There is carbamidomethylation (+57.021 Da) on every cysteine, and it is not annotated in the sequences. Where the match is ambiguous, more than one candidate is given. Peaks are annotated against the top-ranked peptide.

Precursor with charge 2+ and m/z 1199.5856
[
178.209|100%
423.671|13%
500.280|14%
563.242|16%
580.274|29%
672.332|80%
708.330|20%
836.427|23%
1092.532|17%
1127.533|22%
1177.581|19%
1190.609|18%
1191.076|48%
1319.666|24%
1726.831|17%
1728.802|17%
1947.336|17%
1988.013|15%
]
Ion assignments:
580.274,y4
708.330,y5 +Q
836.427,y6 +K
1726.831,y14
500.280,b4
672.332,b6 +GD
1092.532,b10
1319.666,b12 +LN
563.242,y4-NH3
1191.076,precursor-NH3 2+
Proposed peptide: LRTEGDGVYTLNNEKQW[+31.9898]TNK [tentative, 40%]

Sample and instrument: Sample source (organism): Macaca mulatta. Conditions of this sample: material: depleted plasma; health: cortical injury of primary motor cortex; time: 14 days after injury (before second infusion). For digestion, trypsin was used. Fragmentation was carried out by HCD, with Orbitrap Fusion Lumos as the instrument.